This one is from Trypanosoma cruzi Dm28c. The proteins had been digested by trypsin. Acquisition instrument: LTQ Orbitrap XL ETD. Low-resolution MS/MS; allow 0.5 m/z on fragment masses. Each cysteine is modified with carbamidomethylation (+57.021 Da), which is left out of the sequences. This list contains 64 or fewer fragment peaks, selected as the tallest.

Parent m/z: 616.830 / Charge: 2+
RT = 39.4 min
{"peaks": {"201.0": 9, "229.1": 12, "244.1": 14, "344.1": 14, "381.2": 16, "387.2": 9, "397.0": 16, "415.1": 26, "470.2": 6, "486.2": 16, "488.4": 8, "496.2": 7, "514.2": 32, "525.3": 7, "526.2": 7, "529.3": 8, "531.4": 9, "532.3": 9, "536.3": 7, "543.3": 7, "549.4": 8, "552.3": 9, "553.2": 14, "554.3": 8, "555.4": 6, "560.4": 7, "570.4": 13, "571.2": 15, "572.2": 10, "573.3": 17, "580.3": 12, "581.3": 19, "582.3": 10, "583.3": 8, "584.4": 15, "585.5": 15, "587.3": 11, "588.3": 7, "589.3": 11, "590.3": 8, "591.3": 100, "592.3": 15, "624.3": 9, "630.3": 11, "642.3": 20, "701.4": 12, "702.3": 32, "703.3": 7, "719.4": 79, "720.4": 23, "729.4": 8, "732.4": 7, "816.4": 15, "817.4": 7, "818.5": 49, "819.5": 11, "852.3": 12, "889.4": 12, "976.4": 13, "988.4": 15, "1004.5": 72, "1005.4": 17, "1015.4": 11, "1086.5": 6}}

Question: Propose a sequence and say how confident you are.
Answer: VEDAVQPIYAK
Certainty: 99%
Also possible: none found

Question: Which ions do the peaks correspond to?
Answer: a2 or y2-17 at 201.0 | b2 at 229.1 | b3 at 344.1 | y3 at 381.2 | a4 at 387.2 | b4-18 at 397.0 | b4 at 415.1 | a5 at 486.2 | b5-18 at 496.2 | b5 at 514.2 | y5 at 591.3 | y5 isotope at 592.3 | b6-18 at 624.3 | b6 at 642.3 | y6-18 at 701.4 | y6-17 at 702.3 | y6-17 isotope at 703.3 | y6 at 719.4 | y6 isotope at 720.4 | y7 at 818.5 | y7 isotope at 819.5 | b8 at 852.3 | y8 at 889.4 | y9 at 1004.5 | y9 isotope at 1005.4 | b9 at 1015.4 | b10 at 1086.5

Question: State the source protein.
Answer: Nucleoporin NSP1-like C-terminal domain-containing protein (TCDM_10094, V5BCW4), residues 209 to 219.